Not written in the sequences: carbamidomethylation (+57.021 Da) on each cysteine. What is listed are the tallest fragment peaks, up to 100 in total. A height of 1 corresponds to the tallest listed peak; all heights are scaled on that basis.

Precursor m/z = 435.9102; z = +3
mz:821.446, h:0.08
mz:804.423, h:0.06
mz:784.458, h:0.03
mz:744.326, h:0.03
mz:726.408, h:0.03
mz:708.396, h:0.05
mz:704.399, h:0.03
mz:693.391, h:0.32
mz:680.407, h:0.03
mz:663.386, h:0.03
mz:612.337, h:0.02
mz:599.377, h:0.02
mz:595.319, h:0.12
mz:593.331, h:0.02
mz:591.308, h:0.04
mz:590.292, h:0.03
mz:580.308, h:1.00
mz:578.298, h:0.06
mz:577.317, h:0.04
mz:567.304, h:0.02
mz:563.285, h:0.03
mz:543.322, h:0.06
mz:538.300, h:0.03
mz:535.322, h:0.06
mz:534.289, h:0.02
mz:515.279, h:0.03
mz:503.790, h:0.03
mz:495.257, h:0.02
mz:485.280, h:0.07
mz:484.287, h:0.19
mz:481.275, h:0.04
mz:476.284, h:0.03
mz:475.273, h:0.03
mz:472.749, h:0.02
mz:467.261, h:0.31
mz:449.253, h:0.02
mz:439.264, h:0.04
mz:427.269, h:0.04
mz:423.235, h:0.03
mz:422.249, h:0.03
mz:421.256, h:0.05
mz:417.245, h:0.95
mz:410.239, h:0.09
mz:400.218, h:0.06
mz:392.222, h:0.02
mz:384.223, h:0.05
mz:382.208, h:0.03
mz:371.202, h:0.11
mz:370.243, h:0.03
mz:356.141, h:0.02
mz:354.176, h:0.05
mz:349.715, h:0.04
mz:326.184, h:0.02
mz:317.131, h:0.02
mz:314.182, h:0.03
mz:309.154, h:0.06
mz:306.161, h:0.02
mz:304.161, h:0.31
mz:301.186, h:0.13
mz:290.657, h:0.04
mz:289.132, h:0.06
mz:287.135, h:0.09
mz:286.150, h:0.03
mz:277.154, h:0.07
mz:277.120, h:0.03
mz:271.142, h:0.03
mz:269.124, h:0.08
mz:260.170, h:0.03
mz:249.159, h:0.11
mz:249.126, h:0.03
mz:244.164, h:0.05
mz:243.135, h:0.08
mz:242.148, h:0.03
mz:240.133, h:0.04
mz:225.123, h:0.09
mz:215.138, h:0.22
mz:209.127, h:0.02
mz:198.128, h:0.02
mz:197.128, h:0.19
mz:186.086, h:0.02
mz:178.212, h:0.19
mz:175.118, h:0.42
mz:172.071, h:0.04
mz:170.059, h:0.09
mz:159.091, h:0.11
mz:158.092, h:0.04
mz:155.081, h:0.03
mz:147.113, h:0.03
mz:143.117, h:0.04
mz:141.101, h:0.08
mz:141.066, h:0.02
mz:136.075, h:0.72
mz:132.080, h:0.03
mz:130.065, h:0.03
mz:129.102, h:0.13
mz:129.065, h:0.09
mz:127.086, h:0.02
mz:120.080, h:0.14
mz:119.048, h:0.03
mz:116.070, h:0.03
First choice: ELK[+114.0429]QLYLER
Match confidence: 99%
Modifications: a diglycine remnant of ubiquitin on K3; Molecular formula: C58H96N16O18; Calculated monoisotopic mass: 1304.7088 Da; Intensity explained: 62%; Bonds covered: 7 of 8; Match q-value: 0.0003; Precursor neutral mass: 1304.709 Da
Peak labels: 136.075 imm(Y), 158.092 y1-NH3, 175.118 y1, 209.127 y3++, 215.138 a2, 225.123 b2-H2O, 242.148 internal QL, 243.135 b2, 249.159 internal LY-CO, 277.154 internal LY, 286.150 y2-H2O, 287.135 y2-NH3, 290.657 y4++, 304.161 y2, 371.202 internal K[+114.0429]Q, 400.218 y3-NH3, 417.245 y3, 467.261 b3-H2O, 484.287 internal LK[+114.0429]Q, 563.285 y4-NH3, 580.308 y4, 595.319 b4-H2O, 693.391 y5, 708.396 b5-H2O, 726.408 b5, 804.423 y6-NH3, 821.446 y6

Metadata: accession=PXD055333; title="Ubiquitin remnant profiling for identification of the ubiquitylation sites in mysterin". Sampled organism(s): Homo sapiens. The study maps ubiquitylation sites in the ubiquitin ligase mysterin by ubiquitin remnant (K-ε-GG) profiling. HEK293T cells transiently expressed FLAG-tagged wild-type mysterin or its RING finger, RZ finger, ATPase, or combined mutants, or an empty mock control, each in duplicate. The sample: strain: HEK293T; material: cells; genotype: mysterin RING finger mutant (H4014N) overexpression; extract: K-ε-GG ubiquitin remnant peptide enrichment. The digesting enzyme was trypsin. MS/MS on Orbitrap Fusion Lumos, fragmentation by HCD.